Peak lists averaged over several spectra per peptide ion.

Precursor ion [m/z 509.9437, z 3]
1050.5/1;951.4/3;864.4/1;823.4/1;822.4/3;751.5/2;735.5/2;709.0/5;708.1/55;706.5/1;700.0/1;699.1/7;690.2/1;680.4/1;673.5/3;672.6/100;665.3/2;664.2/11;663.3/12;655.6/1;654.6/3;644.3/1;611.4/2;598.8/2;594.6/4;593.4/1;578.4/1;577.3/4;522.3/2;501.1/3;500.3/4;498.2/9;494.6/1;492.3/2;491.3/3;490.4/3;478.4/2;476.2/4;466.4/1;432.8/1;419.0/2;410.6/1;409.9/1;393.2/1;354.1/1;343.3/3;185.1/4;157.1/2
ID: IAGVHVESASSFPVK (0.99)
Modified residues: none
Calculated mass: 1526.8093 Da
Intensity explained: 65%
Bond coverage: 6 of 14
From protein: Homoserine dehydrogenase (hom6, O94671)
Taxon: Schizosaccharomyces pombe
Order taken from the database: G3-V4, H5-E7, S8-S11, P13-K15
Annotation: 185.1 is b_2 | 343.3 is y_3 | 490.4 is y_4 | 594.6 is y_11^2+ | 663.3 is y_13-18^2+ | 672.6 is y_13^2+ | 708.1 is y_14^2+ | 822.4 is y_8 | 823.4 is y_8 13C

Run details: Species of origin: Schizosaccharomyces pombe. These are CID spectra. Fragment tolerance: 0.5 m/z.